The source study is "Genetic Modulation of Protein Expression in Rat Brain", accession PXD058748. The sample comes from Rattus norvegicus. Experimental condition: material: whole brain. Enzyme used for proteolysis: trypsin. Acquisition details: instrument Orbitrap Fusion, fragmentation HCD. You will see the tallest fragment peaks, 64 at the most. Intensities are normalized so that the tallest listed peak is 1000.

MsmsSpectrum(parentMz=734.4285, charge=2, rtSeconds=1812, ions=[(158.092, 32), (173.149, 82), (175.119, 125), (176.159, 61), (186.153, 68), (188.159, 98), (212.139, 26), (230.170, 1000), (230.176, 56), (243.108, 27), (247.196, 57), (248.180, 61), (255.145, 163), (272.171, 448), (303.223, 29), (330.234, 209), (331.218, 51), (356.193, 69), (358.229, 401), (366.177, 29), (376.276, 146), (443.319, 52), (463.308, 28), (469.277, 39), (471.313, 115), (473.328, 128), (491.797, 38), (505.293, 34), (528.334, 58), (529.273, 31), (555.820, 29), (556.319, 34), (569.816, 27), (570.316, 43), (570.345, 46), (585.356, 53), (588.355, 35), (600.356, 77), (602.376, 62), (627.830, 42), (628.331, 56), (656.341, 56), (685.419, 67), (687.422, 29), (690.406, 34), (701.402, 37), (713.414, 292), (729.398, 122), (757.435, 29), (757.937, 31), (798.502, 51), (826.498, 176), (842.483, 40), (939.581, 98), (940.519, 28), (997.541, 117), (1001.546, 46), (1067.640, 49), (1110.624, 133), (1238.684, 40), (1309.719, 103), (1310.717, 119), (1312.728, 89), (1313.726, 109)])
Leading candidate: (tmt)-QLGGQLIQEPR (0.99)
Formula: C61[13C]4H111N18[15N]O19 | Precursor mass error: +1.1 ppm | Cleavages seen: 10 of 10 | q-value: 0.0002 | From protein: Netrin receptor UNC5A (Unc5a, O08721) | Measured neutral mass: 1466.842 Da
Assignments:
158.092: y1-NH3
175.119: y1
230.170: intact tag
243.108: internal GGQ
255.145: y2-NH3
272.171: y2
330.234: a1
356.193: internal LGGQ
358.229: b1
443.319: a2
471.313: b2
528.334: b3
529.273: y4
555.820: y10(2+)
556.319: y10(2+) iso1
585.356: b4
685.419: a5
713.414: b5
798.502: a6
826.498: b6
939.581: b7
940.519: y8
997.541: y9
1067.640: b8
1110.624: y10